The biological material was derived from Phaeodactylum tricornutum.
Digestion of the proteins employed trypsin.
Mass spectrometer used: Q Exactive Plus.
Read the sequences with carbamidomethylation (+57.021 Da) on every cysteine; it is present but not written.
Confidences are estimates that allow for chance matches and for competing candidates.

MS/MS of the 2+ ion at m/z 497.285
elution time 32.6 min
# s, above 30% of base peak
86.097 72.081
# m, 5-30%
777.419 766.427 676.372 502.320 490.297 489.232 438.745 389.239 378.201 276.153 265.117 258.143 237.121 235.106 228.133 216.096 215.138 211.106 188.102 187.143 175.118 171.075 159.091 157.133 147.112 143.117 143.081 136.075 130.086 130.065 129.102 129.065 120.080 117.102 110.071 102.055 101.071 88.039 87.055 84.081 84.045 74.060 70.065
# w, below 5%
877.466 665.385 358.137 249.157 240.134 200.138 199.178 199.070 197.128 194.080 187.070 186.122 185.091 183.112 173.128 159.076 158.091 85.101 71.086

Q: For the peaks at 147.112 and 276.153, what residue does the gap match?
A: The distance between the peaks is 129.041, which fits the residue mass of glutamate (E), 129.043.

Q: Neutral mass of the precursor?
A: Subtract 1.00728 from the m/z and multiply the result by 2: 992.555 Da.

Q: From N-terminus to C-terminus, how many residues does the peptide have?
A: 8 residues.

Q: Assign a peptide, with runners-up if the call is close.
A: {"VQTYLLEK": 0.99}

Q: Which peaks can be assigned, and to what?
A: 147.112 = y1 | 276.153 = y2 | 389.239 = y3 | 502.320 = y4 | 665.385 = y5 | 766.427 = y6 | 228.133 = b2 | 129.102 = y1-H2O | 130.086 = y1-NH3 | 258.143 = y2-H2O | 877.466 = y7-NH3 | 438.745 = y7-H2O++ | 211.106 = b2-NH3 | 200.138 = a2 | 237.121 = int(TY-CO) | 265.117 = int(TY) | 378.201 = int(TYL) | 72.081 = imm V | 74.060 = imm T | 84.045 = imm E-H2O | 84.081 = imm K-NH3 | 86.097 = imm L/I | 101.071 = imm Q | 102.055 = imm E | 136.075 = imm Y

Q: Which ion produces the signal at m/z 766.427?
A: Peak at m/z 766.427, assigned y6: the last 6 residues (TYLLEK), charge 1+.

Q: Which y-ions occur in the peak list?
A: y1, y2, y3, y4, y5 and y6.

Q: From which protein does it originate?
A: Myosin D (C6JVY6), residues 268 to 275.

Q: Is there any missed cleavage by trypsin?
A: It has none.